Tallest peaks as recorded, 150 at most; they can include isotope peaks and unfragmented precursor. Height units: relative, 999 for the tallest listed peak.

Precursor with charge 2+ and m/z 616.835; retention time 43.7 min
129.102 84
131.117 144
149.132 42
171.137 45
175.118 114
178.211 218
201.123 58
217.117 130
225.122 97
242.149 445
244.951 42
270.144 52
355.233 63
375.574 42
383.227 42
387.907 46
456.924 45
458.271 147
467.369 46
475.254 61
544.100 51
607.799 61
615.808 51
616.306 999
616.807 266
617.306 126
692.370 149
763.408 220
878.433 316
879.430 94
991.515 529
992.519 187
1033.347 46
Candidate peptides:
1. LQLDASFSPVR, probability 0.99
Chemical formula: C55H89N15O17
Intensity explained: 47%
Cleavages seen: 6 of 10
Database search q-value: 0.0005
Peak annotations:
m/z 175.118: y1
m/z 458.271: y4
m/z 692.370: y6
m/z 763.408: y7
m/z 878.433: y8
m/z 991.515: y9
m/z 242.149: b2
m/z 355.233: b3
m/z 225.122: b2-NH3
m/z 879.430: y8 isotope
m/z 992.519: y9 isotope

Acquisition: Enzyme used for proteolysis: trypsin. MS/MS on Orbitrap Fusion Lumos, fragmentation by HCD.